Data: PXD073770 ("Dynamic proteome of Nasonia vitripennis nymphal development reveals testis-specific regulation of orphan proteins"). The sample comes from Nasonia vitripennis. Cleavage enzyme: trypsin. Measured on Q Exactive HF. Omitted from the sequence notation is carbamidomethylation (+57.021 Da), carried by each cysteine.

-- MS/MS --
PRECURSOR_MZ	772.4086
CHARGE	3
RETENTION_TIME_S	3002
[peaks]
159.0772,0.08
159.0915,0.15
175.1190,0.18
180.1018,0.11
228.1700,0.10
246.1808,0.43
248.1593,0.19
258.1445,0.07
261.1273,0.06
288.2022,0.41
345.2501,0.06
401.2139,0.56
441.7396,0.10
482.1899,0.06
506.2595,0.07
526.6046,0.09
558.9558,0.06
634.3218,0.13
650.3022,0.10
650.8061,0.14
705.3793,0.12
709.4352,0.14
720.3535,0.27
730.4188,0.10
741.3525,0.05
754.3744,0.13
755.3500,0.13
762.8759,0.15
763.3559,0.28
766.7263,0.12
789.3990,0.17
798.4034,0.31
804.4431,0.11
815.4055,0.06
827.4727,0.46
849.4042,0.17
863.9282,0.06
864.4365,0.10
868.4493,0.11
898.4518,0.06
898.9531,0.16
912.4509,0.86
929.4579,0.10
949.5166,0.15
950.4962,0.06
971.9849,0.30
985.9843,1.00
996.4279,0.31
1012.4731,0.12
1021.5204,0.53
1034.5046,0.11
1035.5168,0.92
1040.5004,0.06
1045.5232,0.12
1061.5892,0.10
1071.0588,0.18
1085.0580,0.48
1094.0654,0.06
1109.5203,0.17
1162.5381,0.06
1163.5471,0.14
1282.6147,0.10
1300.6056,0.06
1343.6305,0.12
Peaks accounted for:
y2 246.1808
y3 345.2501
y9 949.5166
b7^2 441.7396
b8^2 506.2595
b10^2 634.3218
b14^2 798.4034
b16^2 912.4509
b17^2 985.9843
b18^2 1035.5168
b19^2 1085.0580
y2-H2O 228.1700
y19-H2O^2 1071.0588
b14-H2O^2 789.3990
p-NH3^3 766.7263
internal GT 159.0772
Possible peptides: {"RRGHVFEEQQVAGTPMFVVK": "strong, 90%"}
Precursor error: +1.5 ppm; Cleavages seen: 9 of 19; Protein match: Tr-type G domain-containing protein (A0A7M7G7I0); Position in protein: 752-771; Protein's organism: Nasonia vitripennis; Measured neutral mass: 2314.204 Da; Residues whose order the peaks leave open: R1-E7, A12-T14, P15-M16